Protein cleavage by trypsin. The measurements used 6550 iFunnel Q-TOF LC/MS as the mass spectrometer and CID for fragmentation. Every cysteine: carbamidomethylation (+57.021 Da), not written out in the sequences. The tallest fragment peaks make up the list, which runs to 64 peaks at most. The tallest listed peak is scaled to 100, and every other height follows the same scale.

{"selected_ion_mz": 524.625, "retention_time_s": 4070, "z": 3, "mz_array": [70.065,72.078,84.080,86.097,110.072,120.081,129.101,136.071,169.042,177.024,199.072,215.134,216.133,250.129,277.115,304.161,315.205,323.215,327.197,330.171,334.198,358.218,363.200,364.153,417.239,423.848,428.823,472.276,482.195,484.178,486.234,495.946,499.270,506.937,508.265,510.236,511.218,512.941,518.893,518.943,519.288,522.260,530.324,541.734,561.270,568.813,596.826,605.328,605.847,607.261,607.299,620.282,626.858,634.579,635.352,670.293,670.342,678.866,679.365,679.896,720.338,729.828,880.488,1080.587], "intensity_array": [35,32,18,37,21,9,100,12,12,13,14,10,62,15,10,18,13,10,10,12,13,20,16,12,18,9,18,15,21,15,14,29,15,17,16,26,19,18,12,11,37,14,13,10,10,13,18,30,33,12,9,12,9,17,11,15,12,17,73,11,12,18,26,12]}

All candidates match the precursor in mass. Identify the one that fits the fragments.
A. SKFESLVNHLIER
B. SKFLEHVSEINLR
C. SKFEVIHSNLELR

A, peptide SKFESLVNHLIER.

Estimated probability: 99%
Fragment ions: 72.078 [immonium V], 84.080 [immonium K-NH3], 86.097 [immonium L/I], 110.072 [immonium H], 120.081 [immonium F], 216.133 [b2], 304.161 [y2], 334.198 [y5 2+], 363.200 [b3], 417.239 [y3], 518.943 [parent-NH3 3+], 530.324 [y4], 561.270 [b5-H2O], 596.826 [y10-NH3 2+], 605.328 [y10 2+], 670.342 [y11-NH3 2+], 678.866 [y11 2+], 880.488 [y7], 1080.587 [y9]